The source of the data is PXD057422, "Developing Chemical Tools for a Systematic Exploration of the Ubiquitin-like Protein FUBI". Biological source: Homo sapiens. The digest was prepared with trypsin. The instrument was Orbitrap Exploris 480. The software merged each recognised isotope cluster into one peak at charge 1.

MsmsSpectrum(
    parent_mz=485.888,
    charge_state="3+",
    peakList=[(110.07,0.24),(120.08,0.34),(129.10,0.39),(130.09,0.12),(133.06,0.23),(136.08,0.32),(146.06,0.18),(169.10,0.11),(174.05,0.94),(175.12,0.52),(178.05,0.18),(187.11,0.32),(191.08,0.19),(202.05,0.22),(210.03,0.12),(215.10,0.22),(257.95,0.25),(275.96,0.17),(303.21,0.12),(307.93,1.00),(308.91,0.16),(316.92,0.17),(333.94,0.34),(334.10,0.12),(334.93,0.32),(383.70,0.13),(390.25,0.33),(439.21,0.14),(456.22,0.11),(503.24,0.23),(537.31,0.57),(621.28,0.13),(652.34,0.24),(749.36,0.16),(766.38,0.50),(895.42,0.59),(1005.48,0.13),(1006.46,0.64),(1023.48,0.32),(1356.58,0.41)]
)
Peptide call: VDW(diox)QENDFSKR
Confidence: 0.90
Matched intensity: 52%; Bonds covered: 10 of 10; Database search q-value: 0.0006; From protein: Acetyl-CoA carboxylase 1 (ACACA, Q13085); Position in protein: 267-277
Ion assignments: y1 175.12 | y2 303.21 | y3 390.25 | y4 537.31 | y5 652.34 | y6 766.38 | y6^2 383.70 | y7 895.42 | y8 1023.48 | y9^2 621.28 | y10 1356.58 | b2 215.10 | y6-NH3 749.36 | y7-H2O^2 439.21 | y8-H2O 1005.48 | y8-NH3 1006.46 | y8-H2O^2 503.24 | a2 187.11 | internal-DW(diox) 334.10 | imm(F) 120.08